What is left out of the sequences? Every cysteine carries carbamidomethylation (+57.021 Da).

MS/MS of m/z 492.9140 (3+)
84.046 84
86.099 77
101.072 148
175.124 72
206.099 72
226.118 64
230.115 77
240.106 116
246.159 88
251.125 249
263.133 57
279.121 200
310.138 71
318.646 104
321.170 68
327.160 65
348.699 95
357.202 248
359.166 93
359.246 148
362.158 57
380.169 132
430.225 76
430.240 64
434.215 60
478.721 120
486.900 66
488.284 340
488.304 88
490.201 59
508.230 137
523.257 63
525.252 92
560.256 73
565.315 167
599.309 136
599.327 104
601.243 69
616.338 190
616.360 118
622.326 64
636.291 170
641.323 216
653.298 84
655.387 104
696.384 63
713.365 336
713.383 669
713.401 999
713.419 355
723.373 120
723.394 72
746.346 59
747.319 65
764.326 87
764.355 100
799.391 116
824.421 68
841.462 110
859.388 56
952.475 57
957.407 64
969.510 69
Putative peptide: MFTQQQPQELAR
Certainty: secure
Molecular formula: C63H101N19O20S; Share of listed intensity explained: 49%; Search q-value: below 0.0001; From protein: BTB/POZ domain-containing protein KCTD12 (KCTD12, Q96CX2); Location: 63-74; Observed mass: 1475.720 Da
Peak labels:
y1	175.124
y2	246.159
y3	359.246
y4	488.284
y5	616.338
y6	713.401
y6++	357.202
y7	841.462
y8	969.510
b2	279.121
b3	380.169
b4	508.230
b5	636.291
b6	764.326
y5-NH3	599.309
y6-NH3	696.384
y7-NH3	824.421
y8-NH3	952.475
b3-H2O	362.158
b6-H2O	746.346
b6-NH3	747.319
a2	251.125
internal TQ	230.115
E-H2O immonium	84.046
L/I immonium	86.099
Q immonium	101.072

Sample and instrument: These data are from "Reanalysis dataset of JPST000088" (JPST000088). Sample from Homo sapiens. The protein sample was treated with trypsin for digestion. Acquired on TripleTOF 5600.